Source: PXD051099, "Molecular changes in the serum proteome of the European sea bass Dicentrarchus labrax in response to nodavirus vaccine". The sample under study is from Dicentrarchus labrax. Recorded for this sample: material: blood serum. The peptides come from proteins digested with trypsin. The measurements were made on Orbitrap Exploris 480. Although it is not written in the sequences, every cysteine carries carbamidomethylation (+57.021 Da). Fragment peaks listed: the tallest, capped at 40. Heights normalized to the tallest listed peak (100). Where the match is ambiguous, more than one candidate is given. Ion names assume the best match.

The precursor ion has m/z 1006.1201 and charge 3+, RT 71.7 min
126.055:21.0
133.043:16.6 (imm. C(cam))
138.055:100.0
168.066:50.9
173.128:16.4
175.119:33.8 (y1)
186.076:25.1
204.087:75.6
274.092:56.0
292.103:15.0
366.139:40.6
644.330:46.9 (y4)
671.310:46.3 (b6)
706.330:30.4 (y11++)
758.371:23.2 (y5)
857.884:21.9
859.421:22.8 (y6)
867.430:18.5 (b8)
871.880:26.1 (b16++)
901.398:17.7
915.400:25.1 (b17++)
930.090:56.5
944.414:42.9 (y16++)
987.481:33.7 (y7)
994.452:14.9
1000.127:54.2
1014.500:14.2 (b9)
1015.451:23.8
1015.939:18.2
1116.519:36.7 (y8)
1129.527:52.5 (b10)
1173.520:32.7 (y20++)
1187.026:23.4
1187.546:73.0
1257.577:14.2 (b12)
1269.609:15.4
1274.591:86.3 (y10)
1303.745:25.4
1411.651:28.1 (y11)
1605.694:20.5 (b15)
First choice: IDGNRDPVFDAGSCTHSAEQTNPWWR
Estimated confidence: 0.99
Modified residues: only the fixed ones
Molecular formula: C129H186N40O43S
Theoretical neutral mass: 3015.3318 Da
Mass error: +2.2 ppm
Bond coverage: 14 of 25
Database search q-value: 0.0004
Protein match: Fucose binding lectin (B5AXH0)
Protein positions: 47-72
Termini: one end was not made by the enzyme
Residues whose order the peaks leave open: I1-D6, P7-V8, A11-G12, S13-T15, P23-W25